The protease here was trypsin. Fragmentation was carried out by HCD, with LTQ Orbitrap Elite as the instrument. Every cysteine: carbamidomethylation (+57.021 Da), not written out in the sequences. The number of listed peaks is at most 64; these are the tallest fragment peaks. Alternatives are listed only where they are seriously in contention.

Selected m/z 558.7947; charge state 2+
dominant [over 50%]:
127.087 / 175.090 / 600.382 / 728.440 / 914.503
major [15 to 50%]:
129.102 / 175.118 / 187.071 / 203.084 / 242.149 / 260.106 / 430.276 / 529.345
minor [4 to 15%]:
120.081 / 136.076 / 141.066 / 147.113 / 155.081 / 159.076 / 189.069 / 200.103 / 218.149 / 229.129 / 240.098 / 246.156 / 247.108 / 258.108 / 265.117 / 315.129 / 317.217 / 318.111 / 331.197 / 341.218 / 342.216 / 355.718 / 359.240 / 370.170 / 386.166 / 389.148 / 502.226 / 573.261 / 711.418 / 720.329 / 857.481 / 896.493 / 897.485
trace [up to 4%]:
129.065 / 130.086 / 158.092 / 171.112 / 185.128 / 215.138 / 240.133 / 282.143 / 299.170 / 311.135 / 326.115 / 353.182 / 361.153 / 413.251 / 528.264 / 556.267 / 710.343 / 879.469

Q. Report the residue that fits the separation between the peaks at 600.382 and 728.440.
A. The distance between the peaks is 128.058, which fits the residue mass of glutamine (Q), 128.059.

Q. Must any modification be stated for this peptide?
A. No.

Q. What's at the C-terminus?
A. Arginine, R.

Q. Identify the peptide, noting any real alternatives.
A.
* AMGEQAVALAR - confident

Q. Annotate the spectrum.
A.
158.09	y1-NH3
159.08	int(GE-CO)
171.11	int(AV)
175.09	a2
175.12	y1
185.13	int(AL)
187.07	int(GE)
189.07	int(MG)
200.10	int(QA)
203.08	b2
229.13	y2-NH3
240.10	int(EQ-H2O)
242.15	int(AVA)
246.16	y2
258.11	int(EQ)
260.11	b3
299.17	int(QAV)
315.13	int(GEQ)
318.11	int(MGE)
342.22	y3-NH3
359.24	y3
361.15	a4
386.17	int(GEQA)
389.15	b4
413.25	y4-NH3
430.28	y4
529.35	y5
600.38	y6
711.42	y7-NH3
728.44	y7
857.48	y8
896.49	y9-H2O
897.49	y9-NH3
914.50	y9

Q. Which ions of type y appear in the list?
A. y1, y2, y3, y4, y5, y6, y7, y8 and y9.